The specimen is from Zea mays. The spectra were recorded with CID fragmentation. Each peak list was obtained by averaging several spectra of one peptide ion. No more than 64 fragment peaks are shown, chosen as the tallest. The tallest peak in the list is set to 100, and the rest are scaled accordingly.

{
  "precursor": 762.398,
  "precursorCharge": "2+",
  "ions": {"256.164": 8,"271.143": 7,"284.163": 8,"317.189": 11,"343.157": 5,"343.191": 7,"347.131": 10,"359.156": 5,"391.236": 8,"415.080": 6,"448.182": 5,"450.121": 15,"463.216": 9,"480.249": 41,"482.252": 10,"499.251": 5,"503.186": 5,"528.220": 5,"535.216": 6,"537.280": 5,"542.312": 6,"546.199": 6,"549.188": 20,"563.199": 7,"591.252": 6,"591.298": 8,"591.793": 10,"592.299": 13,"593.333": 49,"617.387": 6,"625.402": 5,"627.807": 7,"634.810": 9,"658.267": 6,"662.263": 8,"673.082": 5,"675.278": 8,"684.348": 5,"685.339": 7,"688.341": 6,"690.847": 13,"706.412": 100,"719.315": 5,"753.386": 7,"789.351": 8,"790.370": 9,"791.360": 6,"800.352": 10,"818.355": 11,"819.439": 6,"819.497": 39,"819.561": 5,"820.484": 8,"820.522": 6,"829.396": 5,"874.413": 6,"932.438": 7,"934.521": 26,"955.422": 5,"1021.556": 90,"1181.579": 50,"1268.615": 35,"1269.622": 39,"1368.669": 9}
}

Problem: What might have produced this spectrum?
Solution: GVVSC[+57.0215]SDILIYAAR
Match confidence: high, 99%
Other contenders: none

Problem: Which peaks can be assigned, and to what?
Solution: 317.19 y3, 480.25 y4, 593.33 y5, 706.41 y6, 819.50 y7, 934.52 y8, 1021.56 y9, 1181.58 y10, 591.30 y10++, 1268.62 y11, 634.81 y11++, 684.35 y12++, 256.16 b3, 343.19 b4, 818.36 b8, 463.22 y4-NH3, 800.35 b8-H2O, 790.37 a8, 753.39 p-H2O++, 347.13 int. VSC[+57.0215], 450.12 int. SC[+57.0215]SD, 591.79 y10++ isotope, 592.30 y10++ 2nd isotope, 791.36 a8 isotope, 1269.62 y11 isotope

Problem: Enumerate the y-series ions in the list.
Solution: y3, y4, y5, y6, y7, y8, y9, y10, y11 and y12.

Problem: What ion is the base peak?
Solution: The peak at m/z 706.412 belongs to y6, i.e. the last 6 residues (LIYAAR), charge 1+.

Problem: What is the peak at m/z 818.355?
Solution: That's b8 at m/z 818.355, in other words the first 8 residues (GVVSCSDI), charge 1+.

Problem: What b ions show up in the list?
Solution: b3, b4 and b8.